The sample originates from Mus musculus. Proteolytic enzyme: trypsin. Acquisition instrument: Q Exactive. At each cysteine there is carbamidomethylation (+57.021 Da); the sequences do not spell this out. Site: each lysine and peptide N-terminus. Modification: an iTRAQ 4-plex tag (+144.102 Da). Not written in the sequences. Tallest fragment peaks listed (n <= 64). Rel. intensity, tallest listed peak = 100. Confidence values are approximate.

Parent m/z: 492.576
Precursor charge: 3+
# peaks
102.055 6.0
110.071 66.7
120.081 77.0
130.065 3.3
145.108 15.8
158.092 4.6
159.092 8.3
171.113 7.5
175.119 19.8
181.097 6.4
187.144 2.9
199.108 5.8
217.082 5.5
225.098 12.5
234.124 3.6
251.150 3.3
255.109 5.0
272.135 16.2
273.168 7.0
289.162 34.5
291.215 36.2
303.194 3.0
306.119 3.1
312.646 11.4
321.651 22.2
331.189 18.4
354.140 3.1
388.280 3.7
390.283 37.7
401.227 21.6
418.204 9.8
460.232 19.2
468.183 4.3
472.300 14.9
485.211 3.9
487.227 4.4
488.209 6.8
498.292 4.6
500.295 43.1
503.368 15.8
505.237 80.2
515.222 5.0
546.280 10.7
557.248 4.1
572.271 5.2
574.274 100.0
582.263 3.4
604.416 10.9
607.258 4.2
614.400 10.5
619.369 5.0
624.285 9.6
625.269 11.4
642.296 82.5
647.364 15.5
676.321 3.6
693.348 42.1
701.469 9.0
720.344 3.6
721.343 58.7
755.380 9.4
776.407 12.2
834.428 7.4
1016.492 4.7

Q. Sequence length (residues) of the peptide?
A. The peptide is 10 residues long.

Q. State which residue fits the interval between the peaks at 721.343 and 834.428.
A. The distance between the peaks is 113.085, which fits the residue mass of leucine or isoleucine (L/I), 113.084.

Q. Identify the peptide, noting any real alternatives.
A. WENFIHSENR
Confidence: very strong, 99%

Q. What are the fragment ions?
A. 102.055 = immonium E | 110.071 = immonium H | 120.081 = immonium F | 145.108 = intact tag | 158.092 = y(1)-NH3 | 159.092 = immonium W | 175.119 = y(1) | 217.082 = int. SE | 225.098 = int. HS | 251.150 = int. IH | 272.135 = y(2)-NH3 | 289.162 = y(2) | 303.194 = a(1) | 312.646 = y(5)-H2O++ | 321.651 = y(5)++ | 331.189 = b(1) | 354.140 = int. HSE | 418.204 = y(3) | 460.232 = b(2) | 468.183 = int. HSEN | 487.227 = y(4)-H2O | 488.209 = y(4)-NH3 | 505.237 = y(4) | 546.280 = a(3) | 557.248 = b(3)-NH3 | 574.274 = b(3) | 624.285 = y(5)-H2O | 625.269 = y(5)-NH3 | 642.296 = y(5) | 693.348 = a(4) | 721.343 = b(4) | 755.380 = y(6) | 834.428 = b(5) | 1016.492 = y(8)

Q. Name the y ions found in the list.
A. y1, y2, y3, y4, y5, y6 and y8.

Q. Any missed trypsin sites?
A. Count: 0.